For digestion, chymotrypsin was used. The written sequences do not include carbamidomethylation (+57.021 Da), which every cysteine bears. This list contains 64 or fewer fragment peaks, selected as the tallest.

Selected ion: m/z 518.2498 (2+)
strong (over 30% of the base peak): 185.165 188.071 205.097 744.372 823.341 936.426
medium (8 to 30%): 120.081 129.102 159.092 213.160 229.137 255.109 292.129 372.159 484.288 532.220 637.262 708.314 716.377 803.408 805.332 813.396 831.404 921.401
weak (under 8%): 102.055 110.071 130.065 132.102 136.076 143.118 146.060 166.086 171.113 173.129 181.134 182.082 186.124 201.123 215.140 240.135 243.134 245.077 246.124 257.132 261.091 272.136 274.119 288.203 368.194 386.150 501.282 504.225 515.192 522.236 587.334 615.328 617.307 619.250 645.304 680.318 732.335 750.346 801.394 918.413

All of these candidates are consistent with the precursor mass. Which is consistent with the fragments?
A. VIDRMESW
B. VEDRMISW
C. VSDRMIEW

The answer is A. b and y ions that find a matching peak: 10 for A, 5 for B and 3 for C.

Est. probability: 99%
Interpreted peaks: 102.055: Imm-E, 159.092: Imm-W, 185.165: a2, 205.097: y1, 213.160: b2, 261.091: internal-ME, 272.136: internal-DR, 274.119: y2-H2O, 292.129: y2, 484.288: b4, 504.225: internal-RMES, 532.220: internal-DRME, 587.334: a5, 615.328: b5, 708.314: y5, 716.377: a6, 744.372: b6, 803.408: a7, 805.332: y6-H2O, 813.396: b7-H2O, 823.341: y6, 831.404: b7, 918.413: y7-H2O, 936.426: y7